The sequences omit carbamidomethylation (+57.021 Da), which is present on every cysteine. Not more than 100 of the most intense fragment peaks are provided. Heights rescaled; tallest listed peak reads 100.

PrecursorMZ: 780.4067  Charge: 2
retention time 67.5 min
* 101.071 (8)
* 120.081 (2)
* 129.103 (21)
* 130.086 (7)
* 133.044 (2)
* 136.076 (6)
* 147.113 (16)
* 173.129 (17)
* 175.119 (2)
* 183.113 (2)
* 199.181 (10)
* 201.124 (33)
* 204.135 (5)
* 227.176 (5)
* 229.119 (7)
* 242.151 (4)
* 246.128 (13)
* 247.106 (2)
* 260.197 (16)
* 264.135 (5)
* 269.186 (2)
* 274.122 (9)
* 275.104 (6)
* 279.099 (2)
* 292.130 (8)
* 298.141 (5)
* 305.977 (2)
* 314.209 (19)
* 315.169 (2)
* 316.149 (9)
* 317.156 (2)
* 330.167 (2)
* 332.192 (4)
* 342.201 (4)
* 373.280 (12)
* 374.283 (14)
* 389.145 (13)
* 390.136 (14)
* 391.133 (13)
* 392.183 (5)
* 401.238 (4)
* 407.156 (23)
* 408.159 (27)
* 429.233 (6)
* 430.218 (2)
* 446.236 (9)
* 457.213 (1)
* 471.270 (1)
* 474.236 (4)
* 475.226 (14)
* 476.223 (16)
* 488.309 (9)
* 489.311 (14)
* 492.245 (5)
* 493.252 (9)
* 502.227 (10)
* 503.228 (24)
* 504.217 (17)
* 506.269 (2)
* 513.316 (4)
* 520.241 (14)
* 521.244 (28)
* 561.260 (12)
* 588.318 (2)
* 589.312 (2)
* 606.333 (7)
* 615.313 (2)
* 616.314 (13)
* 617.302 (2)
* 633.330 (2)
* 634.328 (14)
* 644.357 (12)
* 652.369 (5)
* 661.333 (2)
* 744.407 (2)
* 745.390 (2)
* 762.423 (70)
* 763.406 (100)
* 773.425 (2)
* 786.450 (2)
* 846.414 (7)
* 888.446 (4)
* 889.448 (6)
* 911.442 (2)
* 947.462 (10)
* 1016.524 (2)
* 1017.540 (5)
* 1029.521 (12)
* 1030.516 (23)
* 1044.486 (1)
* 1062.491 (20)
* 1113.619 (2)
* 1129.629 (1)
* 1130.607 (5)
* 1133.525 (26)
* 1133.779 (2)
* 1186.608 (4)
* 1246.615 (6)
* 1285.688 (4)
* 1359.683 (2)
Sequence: TVLIAN[Deamidated]TSDMPVAAR
Probability correct: 0.99
Modifications: deamidation on N6
Elemental formula: C66H114N18O23S
Error: -2.3 ppm
Intensity explained: 17%
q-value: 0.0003
Protein match: V-type ATP synthase alpha chain (atpA, Q184E7)
Taxon: Clostridioides difficile
Annotated peaks: 173.129 a2; 175.119 y1; 183.113 b2-H2O; 201.124 b2; 314.209 b3; 474.236 y9++; 513.316 y5; 644.357 y6; 846.414 y8; 947.462 y9; 1044.486 y10-H2O; 1062.491 y10; 1133.525 y11; 1246.615 y12; 1359.683 y13

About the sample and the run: The origin of the sample is Clostridioides difficile 630. The study characterises CotL, a spore coat protein of Clostridioides difficile needed for assembly of the spore coat and exosporium. Shotgun proteomics of purified spores was used to identify spore proteins. Only one run, from strain 630 spores, is deposited here. Sample details: strain: 630; material: spores; extract: total spore proteins, urea 8 M. enzyme=trypsin. Instrument: Q Exactive HF (fragmentation by HCD).